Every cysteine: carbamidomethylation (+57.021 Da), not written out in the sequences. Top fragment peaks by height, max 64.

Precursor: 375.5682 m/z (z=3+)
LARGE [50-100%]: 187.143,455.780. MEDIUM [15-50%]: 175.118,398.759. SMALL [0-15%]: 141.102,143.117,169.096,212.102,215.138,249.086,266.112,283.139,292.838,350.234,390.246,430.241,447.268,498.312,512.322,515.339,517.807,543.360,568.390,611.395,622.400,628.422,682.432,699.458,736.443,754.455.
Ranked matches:
  TINPALALRR, 0.99
Precursor error: +0.2 ppm; Share of listed intensity explained: 90%; Cleavages seen: 7 of 9; Protein match: Nitrilase/cyanide hydratase and apolipoprotein N-acyltransferase (MSMEG_3347, A0QXL6); Organism: Mycolicibacterium smegmatis; Neutral mass: 1123.683 Da; Order taken from the database: A7-R9
Identified fragments: 175.12 is y1 | 515.34 is y4 | 628.42 is y5 | 699.46 is y6 | 350.23 is y6(2+) | 398.76 is y7(2+) | 455.78 is y8(2+) | 512.32 is y9(2+) | 215.14 is b2 | 498.31 is y4-NH3 | 611.40 is y5-NH3 | 682.43 is y6-NH3 | 390.25 is y7-NH3(2+) | 447.27 is y8-NH3(2+) | 187.14 is a2 | 141.10 is int(PA-CO) | 169.10 is int(PA) | 212.10 is int(NP) | 283.14 is int(NPA) | 622.40 is int(PALALR)

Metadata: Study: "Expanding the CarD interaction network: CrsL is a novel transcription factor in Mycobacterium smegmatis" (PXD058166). In terms of species, the sample is from Mycolicibacterium smegmatis. The sample: material: cells; genotype: wild type (untagged); time: stationary phase (24 h); medium: Middlebrook 7H9 with 0.2% glycerol and 0.05% Tween 80; extract: anti-FLAG immunoprecipitation eluate. The enzyme used for digestion was trypsin. Data were collected with HCD fragmentation on Orbitrap Fusion Lumos.